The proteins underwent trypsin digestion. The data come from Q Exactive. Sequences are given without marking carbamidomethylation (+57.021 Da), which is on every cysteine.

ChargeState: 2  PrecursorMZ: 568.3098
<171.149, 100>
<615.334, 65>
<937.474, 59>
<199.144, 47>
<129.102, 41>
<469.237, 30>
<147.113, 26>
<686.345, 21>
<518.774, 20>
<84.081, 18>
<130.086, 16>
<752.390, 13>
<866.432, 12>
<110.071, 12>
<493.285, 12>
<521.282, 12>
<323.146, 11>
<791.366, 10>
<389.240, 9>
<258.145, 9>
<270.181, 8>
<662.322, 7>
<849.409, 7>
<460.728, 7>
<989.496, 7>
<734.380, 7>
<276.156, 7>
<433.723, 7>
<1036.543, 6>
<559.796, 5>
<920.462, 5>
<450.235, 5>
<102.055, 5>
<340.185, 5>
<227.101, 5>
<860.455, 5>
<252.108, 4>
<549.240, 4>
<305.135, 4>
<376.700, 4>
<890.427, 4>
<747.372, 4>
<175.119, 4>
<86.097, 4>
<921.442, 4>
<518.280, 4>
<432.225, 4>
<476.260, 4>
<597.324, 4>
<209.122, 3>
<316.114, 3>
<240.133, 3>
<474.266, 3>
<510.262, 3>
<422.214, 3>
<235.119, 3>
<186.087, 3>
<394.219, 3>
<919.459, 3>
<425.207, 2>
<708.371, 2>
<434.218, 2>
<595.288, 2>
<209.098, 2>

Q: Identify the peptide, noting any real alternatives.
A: VVANHPELEK
Chance of being right: 0.99

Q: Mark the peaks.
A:
171.15 a2
615.33 y5
937.47 y8
199.14 b2
129.10 y1-H2O
469.24 y8²⁺
147.11 y1
518.77 y9²⁺
84.08 K-NH3 immonium
130.09 y1-NH3
752.39 y6
866.43 y7
110.07 H immonium
493.29 a5
521.28 b5
323.15 internal ANH
389.24 y3
258.15 y2-H2O
270.18 b3
849.41 y7-NH3
460.73 y8-NH3²⁺
989.50 b9
734.38 y6-H2O
276.16 y2
433.72 y7²⁺
1036.54 y9
559.80 precursor-NH3²⁺
920.46 y8-NH3
102.06 E immonium
340.19 internal PEL
227.10 internal PE
860.46 b8
252.11 internal NH
376.70 y6²⁺
747.37 b7
86.10 L/I immonium
518.28 y4
597.32 y5-H2O
510.26 y9-NH3²⁺
422.21 b8-NH3²⁺
235.12 internal HP
186.09 internal AN
919.46 y8-H2O
425.21 y7-NH3²⁺

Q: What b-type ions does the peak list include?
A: b2, b3, b5, b7, b8 and b9.